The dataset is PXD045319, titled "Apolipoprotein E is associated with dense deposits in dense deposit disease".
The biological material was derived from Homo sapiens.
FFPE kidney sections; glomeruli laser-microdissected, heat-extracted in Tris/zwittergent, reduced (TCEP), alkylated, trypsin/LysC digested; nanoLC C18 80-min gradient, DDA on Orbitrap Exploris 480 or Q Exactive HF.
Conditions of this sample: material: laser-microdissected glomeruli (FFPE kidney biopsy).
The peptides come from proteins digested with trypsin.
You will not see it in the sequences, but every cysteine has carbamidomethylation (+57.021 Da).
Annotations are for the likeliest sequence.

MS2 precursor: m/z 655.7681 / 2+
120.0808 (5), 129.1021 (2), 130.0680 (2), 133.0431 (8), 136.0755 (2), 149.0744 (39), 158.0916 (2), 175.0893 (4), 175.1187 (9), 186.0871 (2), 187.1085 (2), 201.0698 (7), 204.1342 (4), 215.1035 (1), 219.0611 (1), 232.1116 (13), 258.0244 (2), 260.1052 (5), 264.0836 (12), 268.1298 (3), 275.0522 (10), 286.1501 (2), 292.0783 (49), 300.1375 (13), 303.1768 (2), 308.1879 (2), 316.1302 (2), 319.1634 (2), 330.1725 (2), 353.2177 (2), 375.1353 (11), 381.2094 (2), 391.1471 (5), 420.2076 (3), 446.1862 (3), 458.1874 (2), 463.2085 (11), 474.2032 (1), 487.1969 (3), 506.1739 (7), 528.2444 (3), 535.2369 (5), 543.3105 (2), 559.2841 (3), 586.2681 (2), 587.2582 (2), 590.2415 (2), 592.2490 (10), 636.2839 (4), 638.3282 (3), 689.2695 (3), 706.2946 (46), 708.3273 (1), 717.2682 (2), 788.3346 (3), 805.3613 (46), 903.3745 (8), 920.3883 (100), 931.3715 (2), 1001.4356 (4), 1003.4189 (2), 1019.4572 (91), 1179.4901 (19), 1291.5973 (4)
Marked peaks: 175.1187 is y1; 303.1768 is y2; 463.2085 is y3; 592.2490 is y4; 706.2946 is y5; 805.3613 is y6; 920.3883 is y7; 1019.4572 is y8; 1179.4901 is y9; 590.2415 is y9²⁺; 292.0783 is b2; 391.1471 is b3; 506.1739 is b4; 158.0916 is y1-NH3; 286.1501 is y2-NH3; 446.1862 is y3-NH3; 689.2695 is y5-NH3; 788.3346 is y6-NH3; 264.0836 is a2; 187.1085 is int(VD-CO); 215.1035 is int(VD); 232.1116 is int(CV-CO); 260.1052 is int(CV); 375.1353 is int(CVD); 458.1874 is int(DVNE); 474.2032 is int(CVDV); 133.0431 is Imm-C(cam)
Interpretation: MCVDVNECQR
Match probability: 99%
Runners-up: none
Modifications: only the fixed ones | Calculated mass: 1309.5213 Da | Precursor error: +0.2 ppm | Cleavages seen: 9 of 9 | From protein: Fibulin-1 (FBLN1, P23142) | Location: 396-405 | Order not fixed by the main ion series: none